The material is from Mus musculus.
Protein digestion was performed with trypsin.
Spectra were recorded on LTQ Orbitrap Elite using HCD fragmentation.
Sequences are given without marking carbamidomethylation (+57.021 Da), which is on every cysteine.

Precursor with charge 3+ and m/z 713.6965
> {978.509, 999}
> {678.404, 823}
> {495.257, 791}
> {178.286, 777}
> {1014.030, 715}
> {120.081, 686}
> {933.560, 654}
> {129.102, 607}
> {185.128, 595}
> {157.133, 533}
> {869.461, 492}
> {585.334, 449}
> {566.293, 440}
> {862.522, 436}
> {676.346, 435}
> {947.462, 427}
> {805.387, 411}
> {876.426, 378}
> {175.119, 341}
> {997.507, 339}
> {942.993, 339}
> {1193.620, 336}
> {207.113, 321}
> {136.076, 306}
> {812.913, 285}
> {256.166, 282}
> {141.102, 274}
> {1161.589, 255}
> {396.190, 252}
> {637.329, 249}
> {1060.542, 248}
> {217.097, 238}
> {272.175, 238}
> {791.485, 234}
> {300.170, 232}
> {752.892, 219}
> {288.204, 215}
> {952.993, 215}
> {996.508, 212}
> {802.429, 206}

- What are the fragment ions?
  120.081 [immonium F], 175.119 [y1], 207.113 [a2], 217.097 [b2-18], 256.166 [int(LAA)], 288.204 [y2], 676.346 [y5], 752.892 [y13(2+)], 802.429 [y14(2+)], 805.387 [y6], 876.426 [y7], 947.462 [y8], 952.993 [y17(2+)], 996.508 [y18(2+)], 1060.542 [y9], 1161.589 [y10]

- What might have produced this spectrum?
  * FSATEVTNKTLAAEMQELR - confident

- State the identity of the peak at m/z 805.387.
  The m/z 805.387 peak is y6, meaning the last 6 residues (EMQELR), charge 1+.

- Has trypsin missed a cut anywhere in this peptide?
  It contains 1, located after K9.

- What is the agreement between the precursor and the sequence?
  We calculate m/z 713.6965, so the error is 0.0 ppm.